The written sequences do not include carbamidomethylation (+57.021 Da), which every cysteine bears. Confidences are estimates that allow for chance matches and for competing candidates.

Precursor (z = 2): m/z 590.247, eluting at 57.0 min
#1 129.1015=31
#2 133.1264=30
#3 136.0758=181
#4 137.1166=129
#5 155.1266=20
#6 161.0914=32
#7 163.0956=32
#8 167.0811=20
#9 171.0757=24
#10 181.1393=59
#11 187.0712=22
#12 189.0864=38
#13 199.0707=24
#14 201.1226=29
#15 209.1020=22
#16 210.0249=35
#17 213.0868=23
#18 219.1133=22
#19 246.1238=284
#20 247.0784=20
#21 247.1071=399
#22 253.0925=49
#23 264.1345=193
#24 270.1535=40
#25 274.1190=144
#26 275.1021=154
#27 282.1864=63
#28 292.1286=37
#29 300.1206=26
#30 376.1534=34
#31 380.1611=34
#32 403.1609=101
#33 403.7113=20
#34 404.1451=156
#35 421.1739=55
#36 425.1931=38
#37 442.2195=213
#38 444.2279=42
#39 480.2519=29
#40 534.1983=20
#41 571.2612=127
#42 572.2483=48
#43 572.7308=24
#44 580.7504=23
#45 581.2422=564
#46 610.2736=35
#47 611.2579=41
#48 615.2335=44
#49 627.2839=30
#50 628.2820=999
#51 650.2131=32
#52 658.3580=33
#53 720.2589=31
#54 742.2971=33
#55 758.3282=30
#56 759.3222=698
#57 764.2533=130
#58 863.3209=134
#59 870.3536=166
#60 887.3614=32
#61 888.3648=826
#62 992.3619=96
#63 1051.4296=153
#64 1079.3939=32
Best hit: QYEMGECTR(+6) 99%
Theoretical neutral mass: 1178.4792 Da
Explained intensity: 70%
Bond coverage: 8 of 8
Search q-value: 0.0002
Assignments:
ion	m/z
y1	181.14
y2	282.19
y3	442.22
y4	571.26
y5	628.28
y6	759.32
y6++	380.16
y7	888.36
y8	1051.43
b2	292.13
b3	421.17
y3-NH3	425.19
y5-H2O	610.27
y5-NH3	611.26
y6-NH3	742.30
y7-H2O	870.35
b2-H2O	274.12
b2-NH3	275.10
b3-H2O	403.16
b3-NH3	404.15
b4-H2O	534.20
a2	264.13
precursor-H2O++	581.24
internal GE	187.07
imm. Y	136.08

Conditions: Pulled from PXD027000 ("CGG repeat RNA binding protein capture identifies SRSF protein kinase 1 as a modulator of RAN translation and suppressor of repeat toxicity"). Source species: Homo sapiens. Experimental condition: strain: HEK293T; material: cells; extract: FLAG pull-down of PP7-tagged RNA. The peptides result from digestion with trypsin. Instrument: Orbitrap Fusion, HCD.